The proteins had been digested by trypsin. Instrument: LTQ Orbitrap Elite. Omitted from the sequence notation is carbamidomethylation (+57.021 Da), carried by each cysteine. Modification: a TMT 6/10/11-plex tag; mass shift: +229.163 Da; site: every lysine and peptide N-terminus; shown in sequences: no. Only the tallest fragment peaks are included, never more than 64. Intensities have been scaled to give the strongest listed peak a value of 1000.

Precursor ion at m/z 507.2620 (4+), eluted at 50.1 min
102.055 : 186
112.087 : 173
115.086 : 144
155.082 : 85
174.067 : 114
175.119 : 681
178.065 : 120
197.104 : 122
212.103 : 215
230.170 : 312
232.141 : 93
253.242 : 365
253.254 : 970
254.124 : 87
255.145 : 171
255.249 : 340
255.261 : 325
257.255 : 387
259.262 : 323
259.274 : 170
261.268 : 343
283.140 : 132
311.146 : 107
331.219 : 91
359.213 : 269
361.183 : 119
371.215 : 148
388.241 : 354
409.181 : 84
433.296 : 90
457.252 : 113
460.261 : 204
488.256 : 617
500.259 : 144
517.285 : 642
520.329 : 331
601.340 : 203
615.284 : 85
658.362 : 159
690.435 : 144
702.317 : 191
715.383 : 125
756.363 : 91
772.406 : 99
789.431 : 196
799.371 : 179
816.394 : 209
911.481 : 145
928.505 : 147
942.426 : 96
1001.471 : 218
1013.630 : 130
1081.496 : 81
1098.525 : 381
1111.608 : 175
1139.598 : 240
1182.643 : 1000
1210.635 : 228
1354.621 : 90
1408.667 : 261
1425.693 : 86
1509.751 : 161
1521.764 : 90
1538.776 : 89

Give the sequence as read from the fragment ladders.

The precursor's neutral mass is 2025.019 Da, given m/z 507.2620 and charge 4+.

y ladder from the C-terminus, baseline water + proton = 19.018:
y1 175.119: +156.101 = R
y2 331.219: +156.100 = R
y3 388.241: +57.022 = G
y4 517.285: +129.044 = E
y ion 816.394: +299.109 = a gap, left open
y ion 1001.471: +185.077 = maybe A + N, or G + Q; order not shown
y ion 1098.525: +97.054 = P
y ion 1425.693: +327.168 = a gap, left open
y ion 1538.776: +113.083 = L/I
From the last y ion up to MH+: 487.25 = tentatively E + E, after taking off the terminal +229.16

b ladder as read from the N-terminus, with a proton (1.007) as the base:
b1 359.213: +358.206 = E with the terminal +229.16
b2 488.256: +129.043 = E
b3 601.340: +113.084 = L/I
b4 658.362: +57.022 = G
b5 715.383: +57.021 = G
b6 772.406: +57.023 = G
b7 928.505: +156.099 = R
b ion 1139.598: +211.093 = maybe N + P; order not shown
b ion 1210.635: +71.037 = A
b ion 1509.751: +299.116 = a gap, left open

Between the cleavages of b 1139.598 and y 1001.471, by the precursor mass: 114.04 = tentatively N, or G + G

Reading, N- to C-terminus: EELGGGRP<gap 114.04>A<gap 299.116>EGRR (unresolved stretches are given as masses). I and L are not distinguished.

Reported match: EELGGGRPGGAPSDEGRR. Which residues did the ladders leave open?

114.04 = GG (calculated 114.043)
299.116 = PSD (calculated 299.112)
The peptide's calculated mass is 2025.019 Da.

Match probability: 0.99
Peak assignments:
m/z 175.12: y1
m/z 331.22: y2
m/z 388.24: y3
m/z 517.29: y4
m/z 816.39: y7
m/z 1001.47: y10
m/z 1098.53: y11
m/z 1425.69: y15
m/z 1538.78: y16
m/z 359.21: b1
m/z 488.26: b2
m/z 601.34: b3
m/z 658.36: b4
m/z 715.38: b5
m/z 772.41: b6
m/z 928.51: b7
m/z 1139.60: b10
m/z 1210.64: b11
m/z 1509.75: b14
m/z 371.22: y3-NH3
m/z 500.26: y4-NH3
m/z 615.28: y5-NH3
m/z 702.32: y6-NH3
m/z 799.37: y7-NH3
m/z 1081.50: y11-NH3
m/z 1408.67: y15-NH3
m/z 1521.76: y16-NH3
m/z 911.48: b7-NH3
m/z 460.26: a2
m/z 1111.61: a10
m/z 1182.64: a11
m/z 155.08: int. PG
m/z 212.10: int. PGG
m/z 283.14: int. PGGA
m/z 102.06: immonium E
m/z 112.09: immonium R-NH3
m/z 230.17: tag ion